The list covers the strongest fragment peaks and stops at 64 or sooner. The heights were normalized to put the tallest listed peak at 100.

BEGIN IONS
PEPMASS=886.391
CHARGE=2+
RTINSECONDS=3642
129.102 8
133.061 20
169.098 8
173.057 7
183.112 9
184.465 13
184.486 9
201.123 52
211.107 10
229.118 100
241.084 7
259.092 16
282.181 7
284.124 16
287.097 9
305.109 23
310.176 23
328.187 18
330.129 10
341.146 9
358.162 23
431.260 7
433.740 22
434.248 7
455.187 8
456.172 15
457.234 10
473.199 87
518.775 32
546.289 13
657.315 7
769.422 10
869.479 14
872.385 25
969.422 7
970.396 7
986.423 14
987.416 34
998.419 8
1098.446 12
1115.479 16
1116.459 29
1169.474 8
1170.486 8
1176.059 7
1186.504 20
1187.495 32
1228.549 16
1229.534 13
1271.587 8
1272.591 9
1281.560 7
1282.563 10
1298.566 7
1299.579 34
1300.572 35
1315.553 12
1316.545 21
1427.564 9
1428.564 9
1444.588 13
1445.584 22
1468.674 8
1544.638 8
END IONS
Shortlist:
* EVVEEAENGRDAPAN[+0.9840]GN (almost certain, 99%)
PTMs: deamidation on N15
Chemical formula: C70H110N22O32
Calculated mass: 1770.7656 Da
Matched intensity: 69%
Bond coverage: 11 of 16
Protein match: Prothymosin alpha (PTMA, P06454)
Residues: 22-38
Order not shown by the fragments: E1-V2, G9-D11, P13-A14, N15-G16
Matched peaks: 133.06: y1, 169.10: AP internal, 173.06: y2-NH3, 201.12: a2, 211.11: b2-H2O, 229.12: b2, 241.08: EE-H2O internal, 259.09: EE internal, 284.12: DAP internal, 287.10: y3-H2O, 305.11: y3, 310.18: b3-H2O, 328.19: b3, 330.13: EEA internal, 341.15: PAN[+0.9840]G internal, 358.16: VEE internal, 456.17: y5-NH3, 457.23: b4, 473.20: y5, 657.32: b6, 872.39: y9, 986.42: y10, 1098.45: y11-NH3, 1115.48: y11, 1169.47: y12-NH3, 1170.49: y12-NH3+i, 1186.50: y12, 1228.55: b11, 1271.59: a12, 1272.59: a12+i, 1281.56: b12-H2O, 1282.56: b12-NH3, 1299.58: b12, 1300.57: b12+i, 1315.55: y13, 1427.56: y14-NH3, 1428.56: y14-NH3+i, 1444.59: y14, 1445.58: y14+i

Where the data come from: The biological material was derived from Homo sapiens. Conditions of this sample: material: high-grade serous ovarian tumour tissue; clinical group: high-grade serous ovarian cancer. Peptides were fragmented with HCD.